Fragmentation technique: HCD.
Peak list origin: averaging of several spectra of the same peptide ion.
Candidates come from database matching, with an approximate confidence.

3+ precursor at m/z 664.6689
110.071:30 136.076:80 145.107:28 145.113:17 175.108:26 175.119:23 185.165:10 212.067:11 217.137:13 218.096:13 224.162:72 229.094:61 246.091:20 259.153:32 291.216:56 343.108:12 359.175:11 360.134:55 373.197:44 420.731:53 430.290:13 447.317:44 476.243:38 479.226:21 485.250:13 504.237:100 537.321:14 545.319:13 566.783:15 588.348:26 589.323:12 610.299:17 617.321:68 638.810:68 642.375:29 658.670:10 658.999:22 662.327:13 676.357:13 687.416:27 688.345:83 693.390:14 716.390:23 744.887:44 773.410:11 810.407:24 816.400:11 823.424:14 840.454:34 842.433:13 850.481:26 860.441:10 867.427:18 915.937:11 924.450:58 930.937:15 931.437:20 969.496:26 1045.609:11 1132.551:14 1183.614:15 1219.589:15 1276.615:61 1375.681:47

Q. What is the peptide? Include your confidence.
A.
1) [+144.1021]-NNMIVGSYEFMDRK[+144.1021] 99%

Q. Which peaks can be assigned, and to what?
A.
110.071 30 unknown
136.076 80 immonium Y
145.107 28 whole tag
145.113 17 unknown
175.108 26 unknown
175.119 23 unknown
185.165 10 unknown
212.067 11 unknown
217.137 13 unknown
218.096 13 NM-CO internal
224.162 72 y2++
229.094 61 unknown
246.091 20 NM internal
259.153 32 b1+
291.216 56 y1+
343.108 12 unknown
359.175 11 NMI internal
360.134 55 unknown
373.197 44 b2+
420.731 53 y5++
430.290 13 y2-NH3+
447.317 44 y2+
476.243 38 a3+
479.226 21 unknown
485.250 13 y6++
504.237 100 b3+
537.321 14 unknown
545.319 13 y3-NH3+
566.783 15 y7++
588.348 26 unknown
589.323 12 a4+
610.299 17 y8++
617.321 68 b4+
638.810 68 y9++
642.375 29 unknown
658.670 10 precursor-H2O+++
658.999 22 precursor-NH3+++
662.327 13 unknown
676.357 13 y4-NH3+
687.416 27 unknown
688.345 83 y10++
693.390 14 y4+
716.390 23 b5+
744.887 44 y11++
773.410 11 b6+
810.407 24 y12++
816.400 11 unknown
823.424 14 y5-NH3+
840.454 34 y5+
842.433 13 b7-H2O+
850.481 26 unknown
860.441 10 b7+
867.427 18 y13++
915.937 11 unknown
924.450 58 unknown
930.937 15 unknown
931.437 20 unknown
969.496 26 y6+
1045.609 11 unknown
1132.551 14 y7+
1183.614 15 unknown
1219.589 15 y8+
1276.615 61 y9+
1375.681 47 y10+

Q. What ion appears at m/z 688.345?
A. Assignment for m/z 688.345: y10++, i.e. the last 10 residues (VGSYEFMDRK), charge 2+.

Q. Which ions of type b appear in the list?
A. b1, b2, b3, b4, b5, b6 and b7.